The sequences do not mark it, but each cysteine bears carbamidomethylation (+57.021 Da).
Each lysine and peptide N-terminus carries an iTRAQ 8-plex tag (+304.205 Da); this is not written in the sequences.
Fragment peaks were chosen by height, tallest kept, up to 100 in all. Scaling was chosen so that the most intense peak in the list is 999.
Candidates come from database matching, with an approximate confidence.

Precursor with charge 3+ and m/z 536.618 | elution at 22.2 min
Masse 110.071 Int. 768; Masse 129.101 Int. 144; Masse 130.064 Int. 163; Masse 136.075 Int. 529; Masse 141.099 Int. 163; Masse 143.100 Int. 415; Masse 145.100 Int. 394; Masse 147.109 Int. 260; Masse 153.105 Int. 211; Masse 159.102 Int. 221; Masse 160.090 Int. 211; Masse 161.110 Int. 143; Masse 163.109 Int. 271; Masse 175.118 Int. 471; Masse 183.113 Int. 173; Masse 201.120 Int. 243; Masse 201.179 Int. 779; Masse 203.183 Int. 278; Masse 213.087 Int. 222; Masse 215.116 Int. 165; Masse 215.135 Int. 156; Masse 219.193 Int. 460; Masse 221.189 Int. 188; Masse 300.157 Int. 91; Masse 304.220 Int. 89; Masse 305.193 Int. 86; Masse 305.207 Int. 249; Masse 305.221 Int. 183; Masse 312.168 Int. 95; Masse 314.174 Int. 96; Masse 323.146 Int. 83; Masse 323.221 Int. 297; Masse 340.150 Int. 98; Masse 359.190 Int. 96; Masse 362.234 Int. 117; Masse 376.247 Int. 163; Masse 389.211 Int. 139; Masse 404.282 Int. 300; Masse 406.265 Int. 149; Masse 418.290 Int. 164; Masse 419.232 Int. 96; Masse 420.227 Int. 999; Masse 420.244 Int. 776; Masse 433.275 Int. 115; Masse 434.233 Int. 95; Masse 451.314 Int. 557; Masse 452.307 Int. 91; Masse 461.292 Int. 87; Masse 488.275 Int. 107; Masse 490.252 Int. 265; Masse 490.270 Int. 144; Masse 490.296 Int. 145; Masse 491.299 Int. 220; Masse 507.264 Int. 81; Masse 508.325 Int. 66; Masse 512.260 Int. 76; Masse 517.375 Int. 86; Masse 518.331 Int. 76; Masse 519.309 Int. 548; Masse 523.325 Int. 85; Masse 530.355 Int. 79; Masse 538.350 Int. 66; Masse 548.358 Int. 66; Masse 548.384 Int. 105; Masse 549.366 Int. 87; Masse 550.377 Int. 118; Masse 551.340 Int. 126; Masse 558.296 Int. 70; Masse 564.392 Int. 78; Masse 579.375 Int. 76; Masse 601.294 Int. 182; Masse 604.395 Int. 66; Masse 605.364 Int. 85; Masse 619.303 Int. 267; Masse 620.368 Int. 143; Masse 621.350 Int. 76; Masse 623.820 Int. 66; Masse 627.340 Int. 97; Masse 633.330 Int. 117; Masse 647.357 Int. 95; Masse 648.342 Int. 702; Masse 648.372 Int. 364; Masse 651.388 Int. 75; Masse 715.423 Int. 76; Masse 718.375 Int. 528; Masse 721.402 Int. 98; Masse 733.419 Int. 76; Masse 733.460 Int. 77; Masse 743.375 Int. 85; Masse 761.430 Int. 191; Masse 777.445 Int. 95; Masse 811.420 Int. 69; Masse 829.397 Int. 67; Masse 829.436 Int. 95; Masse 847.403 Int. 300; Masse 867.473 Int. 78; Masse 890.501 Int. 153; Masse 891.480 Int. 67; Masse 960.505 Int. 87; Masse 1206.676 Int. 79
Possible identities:
- DVEIEVETVDR: high, 99%
Modified residues: only the fixed ones
Theoretical neutral mass: 1606.8357 Da
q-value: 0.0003
Precursor neutral mass: 1606.832 Da
Residues whose order the peaks leave open: V9-D10
Peak annotations: y1 (175.118); y3 (389.211); y4 (490.270); y5 (619.303); y6 (718.375); y7 (847.403); y8 (960.505); b1 (420.244); b2 (519.309); b3 (648.342); b4 (761.430); y5-H2O (601.294); y7-H2O (829.397)

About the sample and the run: Origin (species): Arachis hypogaea. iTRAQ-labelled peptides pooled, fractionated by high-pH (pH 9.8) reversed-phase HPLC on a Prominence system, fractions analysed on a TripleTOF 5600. The sample: run type: fraction series; material: shell; extract: high-pH reversed-phase peptide fraction; itraq channels: mixed treatment conditions. Digestion protease: trypsin. Mass spectrometer: TripleTOF 5600.